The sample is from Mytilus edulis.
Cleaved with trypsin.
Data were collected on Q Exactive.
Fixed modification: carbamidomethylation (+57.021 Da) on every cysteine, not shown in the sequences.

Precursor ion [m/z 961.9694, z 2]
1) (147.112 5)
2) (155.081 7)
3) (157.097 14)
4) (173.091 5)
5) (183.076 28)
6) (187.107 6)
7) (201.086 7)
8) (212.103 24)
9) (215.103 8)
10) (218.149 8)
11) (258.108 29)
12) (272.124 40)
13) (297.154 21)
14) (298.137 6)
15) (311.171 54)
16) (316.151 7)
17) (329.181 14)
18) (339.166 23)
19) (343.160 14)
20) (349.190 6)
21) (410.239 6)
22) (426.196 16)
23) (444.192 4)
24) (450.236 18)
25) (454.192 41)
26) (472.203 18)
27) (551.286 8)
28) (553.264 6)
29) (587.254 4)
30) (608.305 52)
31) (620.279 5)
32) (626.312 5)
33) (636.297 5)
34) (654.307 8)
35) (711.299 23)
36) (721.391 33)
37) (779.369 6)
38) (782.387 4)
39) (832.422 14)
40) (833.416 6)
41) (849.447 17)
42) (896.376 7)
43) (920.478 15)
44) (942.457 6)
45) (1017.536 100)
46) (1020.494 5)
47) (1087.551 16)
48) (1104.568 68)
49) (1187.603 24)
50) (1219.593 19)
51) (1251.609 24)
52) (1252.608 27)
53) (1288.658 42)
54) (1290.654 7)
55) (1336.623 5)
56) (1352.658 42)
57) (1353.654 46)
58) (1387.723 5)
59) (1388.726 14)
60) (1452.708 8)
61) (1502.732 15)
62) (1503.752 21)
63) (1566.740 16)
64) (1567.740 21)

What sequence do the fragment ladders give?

The precursor's neutral mass is 1921.924 Da, given m/z 961.9694 and charge 2+.

Reading from the C-terminal end, the y series starts at water plus a proton (19.018):
y1 147.112: +128.094 = K
y2 218.149: +71.037 = A
y3 349.190: +131.041 = M
y4 450.236: +101.046 = T
y5 551.286: +101.050 = T
y6 608.305: +57.019 = G
y7 721.391: +113.086 = L/I
y8 849.447: +128.056 = Q
y9 920.478: +71.031 = A
y10 1017.536: +97.058 = P
y11 1104.568: +87.032 = S
y12 1251.609: +147.041 = M(+15.99)
y13 1352.658: +101.049 = T
y15 1566.740: +214.082 = a gap that may be D + V (this step gives no order)
Final y -> MH+: 356.19 = residues left unassigned

b series, read from the N-terminus, beginning at a proton (1.007):
b2 201.086: +200.079 = a gap that may be A + E (this step gives no order)
b3 258.108: +57.022 = G
b5 472.203: +214.095 = a gap that may be D + V (this step gives no order)

Between the cleavages of b 258.108 and y 1566.740, by the precursor mass: 99.09 = V
Between the cleavages of b 472.203 and y 1566.740, by the precursor mass: 115.00 = D
Between the cleavages of b 472.203 and y 1352.658, by the precursor mass: 99.08 = V

Result: [gap 200.079]GVDVTM[+15.9949]SPAQLGTTMAK, incomplete where a mass is shown. L is written for L/I.

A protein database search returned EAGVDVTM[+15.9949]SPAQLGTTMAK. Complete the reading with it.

200.079 = EA (calculated 200.080)
Its calculated mass is 1921.913 Da, and the precursor gives 1921.924.

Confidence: highly likely, 90%
Ions assigned:
y1	147.112
y2	218.149
y3	349.190
y4	450.236
y5	551.286
y6	608.305
y7	721.391
y8	849.447
y9	920.478
y10	1017.536
y11	1104.568
y12	1251.609
y12++	626.312
y13	1352.658
y15	1566.740
y16++	833.416
b2	201.086
b3	258.108
b5	472.203
y8-NH3	832.422
y11-NH3	1087.551
y12-CH4SO	1187.603
y13-CH4SO	1288.658
y14-CH4SO	1387.723
b2-H2O	183.076
b4-H2O	339.166
b5-H2O	454.192
b6-H2O	553.264
b7-H2O	654.307
a2	173.091
internal GV	157.097
internal VD-CO	187.107
internal VD	215.103
internal GVD	272.124
internal PAQ	297.154
internal DVT-H2O	298.137
internal DVT	316.151
internal AGVD	343.160
internal PAQL	410.239
y12 13C	1252.608
y13 13C	1353.654
y15 13C	1567.740